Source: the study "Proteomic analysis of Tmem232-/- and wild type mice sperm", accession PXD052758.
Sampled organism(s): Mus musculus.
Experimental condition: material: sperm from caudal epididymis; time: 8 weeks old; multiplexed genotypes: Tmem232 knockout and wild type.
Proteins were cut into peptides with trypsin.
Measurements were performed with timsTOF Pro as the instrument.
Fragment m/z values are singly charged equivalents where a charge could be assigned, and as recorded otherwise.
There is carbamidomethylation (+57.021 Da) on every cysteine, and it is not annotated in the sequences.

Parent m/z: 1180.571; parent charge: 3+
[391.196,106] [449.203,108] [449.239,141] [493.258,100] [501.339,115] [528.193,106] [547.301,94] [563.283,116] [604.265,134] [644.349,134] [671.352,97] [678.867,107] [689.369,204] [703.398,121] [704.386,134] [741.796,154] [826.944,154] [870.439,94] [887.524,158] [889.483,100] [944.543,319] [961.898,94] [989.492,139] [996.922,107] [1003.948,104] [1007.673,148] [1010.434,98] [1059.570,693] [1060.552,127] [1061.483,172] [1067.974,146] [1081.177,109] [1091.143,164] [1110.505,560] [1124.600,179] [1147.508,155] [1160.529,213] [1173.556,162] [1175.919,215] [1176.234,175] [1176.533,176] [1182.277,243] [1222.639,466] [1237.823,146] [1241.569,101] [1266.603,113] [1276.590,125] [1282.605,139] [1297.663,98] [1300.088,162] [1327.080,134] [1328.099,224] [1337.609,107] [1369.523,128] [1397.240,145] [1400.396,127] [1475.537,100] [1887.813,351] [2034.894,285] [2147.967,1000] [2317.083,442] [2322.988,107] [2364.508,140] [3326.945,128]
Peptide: FTDLLLEM(+15.99)DENCKFDFIAVYDGPSTTAGLLK
Probability correct: 90%
Alternatives: n/a
Monoisotopic mass: 3538.6888 Da
Intensity explained: 35%
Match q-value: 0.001
Protein match: CUB and zona pellucida-like domain-containing protein 1 (Cuzd1, P70412)
Residues: 196-226
Protein's organism: Mus musculus
Precursor neutral mass: 3538.691 Da
Stretches of unproven order: F1-L6, E7-N11, C12-D15, A18-V19, P23-T26, A27-K31
Peak identities:
[391.196,106][internal-KFD] [449.203,108][internal-AVYD] [449.239,141][none] [493.258,100][none] [501.339,115][y(5)] [528.193,106][none] [547.301,94][none] [563.283,116][none] [604.265,134][none] [644.349,134][none] [671.352,97][none] [678.867,107][none] [689.369,204][none] [703.398,121][b(6)] [704.386,134][none] [741.796,154][none] [826.944,154][y(16)²⁺] [870.439,94][none] [887.524,158][y(9)] [889.483,100][none] [944.543,319][y(10)] [961.898,94][none] [989.492,139][none] [996.922,107][none] [1003.948,104][none] [1007.673,148][none] [1010.434,98][none] [1059.570,693][y(11)] [1060.552,127][none] [1061.483,172][none] [1067.974,146][none] [1081.177,109][none] [1091.143,164][none] [1110.505,560][none] [1124.600,179][none] [1147.508,155][none] [1160.529,213][none] [1173.556,162][none] [1175.919,215][none] [1176.234,175][none] [1176.533,176][none] [1182.277,243][none] [1222.639,466][y(12)] [1237.823,146][none] [1241.569,101][none] [1266.603,113][none] [1276.590,125][none] [1282.605,139][none] [1297.663,98][none] [1300.088,162][none] [1327.080,134][b(22)²⁺] [1328.099,224][none] [1337.609,107][b(11)] [1369.523,128][none] [1397.240,145][none] [1400.396,127][none] [1475.537,100][none] [1887.813,351][b(15)] [2034.894,285][b(16)] [2147.967,1000][b(17)] [2317.083,442][none] [2322.988,107][none] [2364.508,140][none] [3326.945,128][none]